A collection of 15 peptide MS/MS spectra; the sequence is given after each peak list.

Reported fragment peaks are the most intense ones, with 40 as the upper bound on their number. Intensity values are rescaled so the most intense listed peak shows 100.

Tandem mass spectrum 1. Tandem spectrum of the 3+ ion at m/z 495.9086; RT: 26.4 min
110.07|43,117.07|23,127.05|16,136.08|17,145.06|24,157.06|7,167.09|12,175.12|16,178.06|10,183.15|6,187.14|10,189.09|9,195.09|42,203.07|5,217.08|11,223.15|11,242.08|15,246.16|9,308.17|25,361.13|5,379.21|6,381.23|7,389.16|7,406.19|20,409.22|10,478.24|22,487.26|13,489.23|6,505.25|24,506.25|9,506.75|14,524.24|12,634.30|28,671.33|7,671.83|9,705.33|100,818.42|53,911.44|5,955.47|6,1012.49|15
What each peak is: {"y_1": 175.12, "y_2": 246.16, "y_3": 406.19, "y_4": 505.25, "y_5": 634.30, "y_6": 705.33, "y_7": 818.42, "y_8": 955.47, "y_8(2+)": 478.24, "y_9": 1012.49, "y_9(2+)": 506.75, "y_12(2+)": 671.33, "b_2": 145.06, "b_4": 361.13, "y_3-NH3": 389.16, "b_2-H2O": 127.05, "b_3-H2O": 242.08, "a_2": 117.07, "int GH-CO": 167.09, "int DT-CO": 189.09, "int GH": 195.09, "int SD": 203.07, "int DT": 217.08, "int LGH": 308.17, "int GHIA": 379.21, "int TLGH": 409.22, "imm H": 110.07, "y_12(2+) M+1": 671.83}
Proposed peptide: GSDTLGHIAEVC[Carbamidomethyl]AR (very strong, 99%)
Mods: carbamidomethylation on C12 | Error: -0.1 ppm

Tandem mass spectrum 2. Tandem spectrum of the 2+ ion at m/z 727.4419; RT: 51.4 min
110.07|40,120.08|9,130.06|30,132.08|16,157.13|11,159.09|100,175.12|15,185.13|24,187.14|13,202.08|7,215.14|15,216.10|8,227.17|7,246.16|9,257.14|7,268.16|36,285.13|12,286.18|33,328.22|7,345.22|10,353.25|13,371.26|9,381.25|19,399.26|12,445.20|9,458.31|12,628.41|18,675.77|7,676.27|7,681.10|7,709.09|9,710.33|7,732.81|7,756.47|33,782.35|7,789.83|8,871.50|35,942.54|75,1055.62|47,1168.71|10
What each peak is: {"y_1": 175.12, "y_2": 246.16, "y_3": 345.22, "y_4": 458.31, "y_6": 628.41, "y_7": 756.47, "y_8": 871.50, "y_9": 942.54, "y_10": 1055.62, "y_11": 1168.71, "b_2": 185.13, "b_3": 286.18, "b_4": 399.26, "b_3-H2O": 268.16, "b_4-H2O": 381.25, "a_2": 157.13, "a_4": 371.26, "int TL-CO": 187.14, "int TL": 215.14, "int LL": 227.17, "int TLL": 328.22}
Proposed peptide: LATLLADQGIIVAR (very strong, 99%)
Mods: none | Error: +1.9 ppm

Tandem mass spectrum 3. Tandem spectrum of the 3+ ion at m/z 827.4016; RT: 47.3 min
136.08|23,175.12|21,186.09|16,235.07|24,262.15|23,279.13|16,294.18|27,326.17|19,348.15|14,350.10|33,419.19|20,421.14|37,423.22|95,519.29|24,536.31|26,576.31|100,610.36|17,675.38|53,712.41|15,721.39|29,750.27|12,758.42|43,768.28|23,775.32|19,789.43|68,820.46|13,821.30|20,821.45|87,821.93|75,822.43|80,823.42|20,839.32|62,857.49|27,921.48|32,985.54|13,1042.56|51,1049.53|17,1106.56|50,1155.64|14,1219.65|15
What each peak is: {"y_1": 175.12, "y_2": 262.15, "y_5": 519.29, "y_6": 576.31, "y_7": 675.38, "y_9": 921.48, "y_10": 1049.53, "y_11": 1106.56, "y_12": 1219.65, "b_2": 235.07, "b_3": 350.10, "b_4": 421.14, "b_7": 768.28, "b_8": 839.32, "y_8-CH4SO": 758.42, "y_9-CH4SO": 857.49, "y_10-CH4SO": 985.54, "y_11-CH4SO": 1042.56, "y_12-CH4SO": 1155.64, "b_7-H2O": 750.27, "b_8-CH4SO": 775.32, "int GQ": 186.09, "int PPV": 294.18, "int PVE": 326.17, "int PSY": 348.15, "int APSY": 419.19, "int PPVE": 423.22, "int PPVEI": 536.31, "imm Y": 136.08}
Proposed peptide: M[Oxidation]SDAPSYAPPVEIGQVM[Oxidation]VGGTVSR (very strong, 99%)
Mods: oxidation on M1 and oxidation on M17 | Error: +4.3 ppm

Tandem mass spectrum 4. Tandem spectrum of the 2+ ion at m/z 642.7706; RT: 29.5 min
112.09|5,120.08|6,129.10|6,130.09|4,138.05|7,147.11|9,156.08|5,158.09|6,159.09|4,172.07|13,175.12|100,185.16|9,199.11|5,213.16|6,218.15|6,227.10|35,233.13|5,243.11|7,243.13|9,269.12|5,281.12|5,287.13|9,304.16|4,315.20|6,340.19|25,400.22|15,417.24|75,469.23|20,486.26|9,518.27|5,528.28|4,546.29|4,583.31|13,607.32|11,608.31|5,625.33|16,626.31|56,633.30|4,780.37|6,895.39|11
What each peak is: {"y_1": 147.11, "y_2": 218.15, "y_4": 518.27, "y_5": 633.30, "y_6": 780.37, "y_7": 895.39, "b_2": 172.07, "b_3": 243.11, "y_1-H2O": 129.10, "y_1-NH3": 130.09, "imm F": 120.08, "imm W": 159.09}
Proposed peptide: GNAM[Oxidation]DFDNWAK (strong, 90%)
Mods: oxidation on M4 | Error: +2.0 ppm

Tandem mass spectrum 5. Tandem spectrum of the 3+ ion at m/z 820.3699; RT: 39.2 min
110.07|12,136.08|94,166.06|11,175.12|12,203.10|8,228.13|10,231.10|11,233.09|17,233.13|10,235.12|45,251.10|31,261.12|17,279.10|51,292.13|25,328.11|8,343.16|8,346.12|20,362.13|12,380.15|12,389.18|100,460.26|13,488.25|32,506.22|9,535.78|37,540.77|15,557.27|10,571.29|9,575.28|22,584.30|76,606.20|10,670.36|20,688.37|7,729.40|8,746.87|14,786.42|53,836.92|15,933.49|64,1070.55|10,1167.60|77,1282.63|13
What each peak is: {"y_1": 175.12, "y_7": 729.40, "y_8": 786.42, "y_9": 933.49, "y_10": 1070.55, "y_10(2+)": 535.78, "y_11": 1167.60, "y_11(2+)": 584.30, "y_12": 1282.63, "y_15(2+)": 836.92, "b_2": 279.10, "b_3": 380.15, "y_14-NH3(2+)": 746.87, "b_3-H2O": 362.13, "b_5-H2O": 606.20, "a_2": 251.10, "int TE-CO": 203.10, "int QV": 228.13, "int TE": 231.10, "int PH": 235.12, "int YQ": 292.13, "int DTE-H2O": 328.11, "int QVD": 343.16, "int DTE": 346.12, "int YQVD": 506.22, "imm H": 110.07, "imm Y": 136.08}
Proposed peptide: YDTEDYYQVDPHFGGNAALQR (very strong, 99%)
Mods: none | Error: +2.2 ppm

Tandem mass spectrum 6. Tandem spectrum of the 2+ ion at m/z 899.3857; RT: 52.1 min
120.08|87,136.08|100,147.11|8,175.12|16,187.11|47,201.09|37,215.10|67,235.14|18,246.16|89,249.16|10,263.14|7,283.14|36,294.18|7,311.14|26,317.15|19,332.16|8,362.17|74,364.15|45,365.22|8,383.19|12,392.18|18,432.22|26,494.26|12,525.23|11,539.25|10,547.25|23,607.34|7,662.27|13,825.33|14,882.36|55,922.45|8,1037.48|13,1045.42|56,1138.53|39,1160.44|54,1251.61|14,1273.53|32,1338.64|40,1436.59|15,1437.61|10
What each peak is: {"y_1": 175.12, "y_2": 246.16, "y_4": 432.22, "y_5": 547.25, "y_6": 662.27, "y_7": 825.33, "y_8": 882.36, "y_9": 1045.42, "y_10": 1160.44, "y_11": 1273.53, "y_12": 1436.59, "b_2": 215.10, "b_3": 362.17, "b_4": 525.23, "a_2": 187.11, "int FY-CO": 283.14, "int FY": 311.14, "int YLD": 392.18, "int FYLD": 539.25, "imm F": 120.08, "imm Y": 136.08}
Proposed peptide: DVFYLDYGYDDADAR (very strong, 99%)
Mods: none | Error: +2.2 ppm

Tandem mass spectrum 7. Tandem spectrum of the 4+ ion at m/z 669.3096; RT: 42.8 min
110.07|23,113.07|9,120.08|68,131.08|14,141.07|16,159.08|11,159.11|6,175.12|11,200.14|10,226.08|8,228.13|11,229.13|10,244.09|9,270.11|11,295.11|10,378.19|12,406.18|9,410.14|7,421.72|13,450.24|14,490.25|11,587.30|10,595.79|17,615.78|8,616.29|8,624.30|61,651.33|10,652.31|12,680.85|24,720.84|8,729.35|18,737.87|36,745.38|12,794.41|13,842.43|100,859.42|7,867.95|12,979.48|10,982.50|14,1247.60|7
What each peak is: {"y_1": 175.12, "y_4": 450.24, "y_5": 587.30, "y_7": 745.38, "y_8": 842.43, "y_8(2+)": 421.72, "y_9": 979.48, "y_9(2+)": 490.25, "y_11(2+)": 595.79, "y_12": 1247.60, "y_12(2+)": 624.30, "y_13(2+)": 680.85, "y_14(2+)": 737.87, "y_15(2+)": 794.41, "y_16(2+)": 867.95, "b_2": 159.08, "y_14-NH3(2+)": 729.35, "y_16-NH3(2+)": 859.42, "b_2-H2O": 141.07, "b_3-H2O": 270.11, "a_2": 131.08, "int LN-CO": 200.14, "int EN-H2O": 226.08, "int LN": 228.13, "int EN": 244.09, "int FM[Oxidation]": 295.11, "int GPNH": 406.18, "int DFM[Oxidation]": 410.14, "imm H": 110.07, "imm F": 120.08}
Proposed peptide: GTENEDFM[Oxidation]FLNLGPNHPSAHGAFR (very strong, 99%)
Mods: oxidation on M8 | Error: +2.3 ppm

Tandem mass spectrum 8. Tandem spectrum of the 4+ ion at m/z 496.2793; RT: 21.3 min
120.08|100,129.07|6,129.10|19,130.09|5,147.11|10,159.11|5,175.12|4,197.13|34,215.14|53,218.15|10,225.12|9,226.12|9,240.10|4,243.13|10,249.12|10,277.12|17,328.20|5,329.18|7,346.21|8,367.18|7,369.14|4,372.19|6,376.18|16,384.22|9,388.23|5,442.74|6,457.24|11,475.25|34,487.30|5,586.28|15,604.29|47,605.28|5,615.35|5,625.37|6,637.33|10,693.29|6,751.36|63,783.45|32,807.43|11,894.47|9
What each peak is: {"y_1": 175.12, "y_3": 388.23, "y_4": 487.30, "y_5": 615.35, "y_7": 783.45, "b_4": 384.22, "b_6": 625.37, "imm F": 120.08}
Proposed peptide: KPSALQQGFNKPAQVVNR (strong, 90%)
Mods: none | Error: +1.2 ppm

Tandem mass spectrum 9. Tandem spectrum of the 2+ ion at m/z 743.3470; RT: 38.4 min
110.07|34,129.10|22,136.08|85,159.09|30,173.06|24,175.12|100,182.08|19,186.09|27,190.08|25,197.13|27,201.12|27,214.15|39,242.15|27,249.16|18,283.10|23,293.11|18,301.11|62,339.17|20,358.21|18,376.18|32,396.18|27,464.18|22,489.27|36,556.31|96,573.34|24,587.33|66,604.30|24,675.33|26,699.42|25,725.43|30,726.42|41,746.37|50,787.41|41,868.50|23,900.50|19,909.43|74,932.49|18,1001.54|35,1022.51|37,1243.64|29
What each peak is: {"y_4": 376.18, "y_5": 489.27, "y_6": 604.30, "y_7": 675.33, "y_8": 746.37, "y_9": 909.43, "y_10": 1022.51, "b_2": 173.06, "b_3": 301.11, "b_4": 464.18, "y_1-H2O": 129.10, "b_3-H2O": 283.10, "imm Y": 136.08}
Proposed peptide: DGQYLYAADLGGDK (very strong, 99%)
Mods: none | Error: +0.7 ppm

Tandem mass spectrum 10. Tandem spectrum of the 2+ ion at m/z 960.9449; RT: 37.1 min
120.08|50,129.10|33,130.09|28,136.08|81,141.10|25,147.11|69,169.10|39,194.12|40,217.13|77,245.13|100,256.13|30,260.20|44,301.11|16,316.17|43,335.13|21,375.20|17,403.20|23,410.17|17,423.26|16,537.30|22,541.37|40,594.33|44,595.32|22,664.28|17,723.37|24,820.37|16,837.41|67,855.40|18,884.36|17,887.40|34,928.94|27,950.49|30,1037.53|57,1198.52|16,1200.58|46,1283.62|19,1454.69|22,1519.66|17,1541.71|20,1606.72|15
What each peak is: {"y_1": 147.11, "y_2": 260.20, "y_3": 423.26, "y_4": 537.30, "y_5": 594.33, "y_6": 723.37, "y_7": 837.41, "y_8": 950.49, "y_9": 1037.53, "y_10": 1200.58, "y_16(2+)": 887.40, "b_2": 245.13, "b_3": 316.17, "b_4": 403.20, "b_8": 884.36, "b_11": 1198.52, "y_1-H2O": 129.10, "y_1-NH3": 130.09, "y_7-NH3": 820.37, "y_11-CH4SO": 1283.62, "y_13-CH4SO": 1454.69, "y_14-CH4SO": 1541.71, "a_2": 217.13, "a_4": 375.20, "p-CH4SO(2+)": 928.94, "int PA-CO": 141.10, "int PA": 169.10, "int PAS": 256.13, "int NEG": 301.11, "int GNY": 335.13, "imm F": 120.08, "imm Y": 136.08}
Proposed peptide: FPASGNM[Oxidation]YSINEGNYIK (very strong, 99%)
Mods: oxidation on M7 | Error: +1.5 ppm

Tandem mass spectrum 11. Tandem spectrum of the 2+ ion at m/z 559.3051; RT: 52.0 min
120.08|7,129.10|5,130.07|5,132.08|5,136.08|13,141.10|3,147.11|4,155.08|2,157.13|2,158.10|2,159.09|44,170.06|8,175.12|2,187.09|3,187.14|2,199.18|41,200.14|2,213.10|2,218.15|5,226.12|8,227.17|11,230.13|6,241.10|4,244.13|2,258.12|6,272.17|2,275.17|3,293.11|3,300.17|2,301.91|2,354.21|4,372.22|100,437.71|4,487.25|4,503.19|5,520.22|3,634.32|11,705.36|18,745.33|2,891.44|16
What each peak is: {"y_1": 147.11, "y_2": 218.15, "y_3": 275.17, "y_4": 372.22, "y_5": 487.25, "y_5(2+)": 244.13, "y_6": 634.32, "y_7": 705.36, "y_8": 891.44, "b_2": 227.17, "y_1-H2O": 129.10, "y_2-H2O": 200.14, "y_4-H2O": 354.21, "y_8-NH3(2+)": 437.71, "a_2": 199.18, "int PG": 155.08, "int PGA": 226.12, "int WA-CO": 230.13, "int WA": 258.12, "int LW-CO": 272.17, "int LW": 300.17, "int WAFD": 520.22, "imm F": 120.08, "imm W": 159.09}
Proposed peptide: LLWAFDPGAK (very strong, 99%)
Mods: none | Error: -1.0 ppm

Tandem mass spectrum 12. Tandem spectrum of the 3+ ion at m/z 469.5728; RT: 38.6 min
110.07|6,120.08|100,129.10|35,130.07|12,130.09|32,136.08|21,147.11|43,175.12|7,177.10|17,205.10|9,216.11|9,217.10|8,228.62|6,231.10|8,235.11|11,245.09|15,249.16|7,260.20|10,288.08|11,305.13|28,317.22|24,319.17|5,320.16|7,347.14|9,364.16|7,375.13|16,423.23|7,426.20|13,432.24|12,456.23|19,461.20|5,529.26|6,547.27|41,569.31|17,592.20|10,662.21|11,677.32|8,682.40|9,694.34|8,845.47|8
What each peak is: {"y_1": 175.12, "y_3": 319.17, "y_4": 456.23, "y_4(2+)": 228.62, "y_5": 569.31, "y_6": 682.40, "y_7(2+)": 423.23, "a_2": 231.10, "int GVY": 320.16, "imm H": 110.07, "imm F": 120.08, "imm Y": 136.08}
Proposed peptide: EEFGVYLIHSGR (very strong, 99%)
Mods: none | Error: -1.7 ppm

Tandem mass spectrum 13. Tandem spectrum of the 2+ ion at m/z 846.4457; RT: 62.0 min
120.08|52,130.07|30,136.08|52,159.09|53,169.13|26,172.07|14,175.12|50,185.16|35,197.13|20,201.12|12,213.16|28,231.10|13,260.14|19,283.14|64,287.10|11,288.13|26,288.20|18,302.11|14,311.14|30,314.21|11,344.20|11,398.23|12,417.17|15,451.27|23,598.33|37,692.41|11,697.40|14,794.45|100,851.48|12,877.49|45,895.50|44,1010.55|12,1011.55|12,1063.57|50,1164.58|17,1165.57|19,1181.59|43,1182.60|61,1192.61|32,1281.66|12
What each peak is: {"y_1": 175.12, "y_2": 288.20, "y_6": 692.41, "y_8": 877.49, "y_9": 1063.57, "y_10": 1192.61, "b_2": 213.16, "b_3": 314.21, "a_2": 185.16, "int TWE": 417.17, "imm Y": 136.08, "imm W": 159.09}
Proposed peptide: IVTWEWGQYLAGLR (very strong, 99%)
Mods: none | Error: -3.7 ppm

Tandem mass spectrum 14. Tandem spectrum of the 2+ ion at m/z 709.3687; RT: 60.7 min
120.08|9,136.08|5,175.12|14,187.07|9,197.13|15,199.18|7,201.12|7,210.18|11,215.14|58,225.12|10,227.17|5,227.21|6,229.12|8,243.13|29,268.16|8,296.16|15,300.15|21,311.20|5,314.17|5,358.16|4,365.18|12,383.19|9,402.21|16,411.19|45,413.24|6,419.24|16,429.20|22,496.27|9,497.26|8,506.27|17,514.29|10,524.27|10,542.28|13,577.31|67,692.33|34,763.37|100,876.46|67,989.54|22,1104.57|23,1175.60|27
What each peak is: {"y_1": 175.12, "y_3": 419.24, "y_4": 506.27, "y_5": 577.31, "y_6": 692.33, "y_7": 763.37, "y_8": 876.46, "y_9": 989.54, "y_10": 1104.57, "y_11": 1175.60, "b_2": 243.13, "b_3": 314.17, "b_4": 429.20, "b_5": 542.28, "y_3-NH3": 402.21, "b_2-H2O": 225.12, "b_3-H2O": 296.16, "b_4-H2O": 411.19, "b_5-H2O": 524.27, "a_2": 215.14, "a_5": 514.29, "int AD": 187.07, "int LI-CO": 199.18, "int DL-CO": 201.12, "int LI": 227.17, "int DL": 229.12, "int LAD": 300.15, "int LADL": 413.24, "imm F": 120.08}
Proposed peptide: ELADLIADASPFR (very strong, 99%)
Mods: none | Error: -1.4 ppm

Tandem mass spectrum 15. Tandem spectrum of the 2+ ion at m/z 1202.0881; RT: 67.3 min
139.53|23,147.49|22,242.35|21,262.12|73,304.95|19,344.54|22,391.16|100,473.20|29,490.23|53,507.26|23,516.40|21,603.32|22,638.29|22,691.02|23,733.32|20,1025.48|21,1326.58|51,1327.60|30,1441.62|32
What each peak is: {"y_4": 507.26, "y_5": 638.29, "y_11": 1326.58, "y_12": 1441.62, "b_2": 262.12, "b_3": 391.16, "b_4": 490.23, "b_5": 603.32, "b_4-NH3": 473.20}
Proposed peptide: NFEVLFLVDPIDEYAMTQMK (strong, 90%)
Mods: none | Error: +3.3 ppm

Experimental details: Enzyme: trypsin. Data were collected with HCD fragmentation on Q Exactive.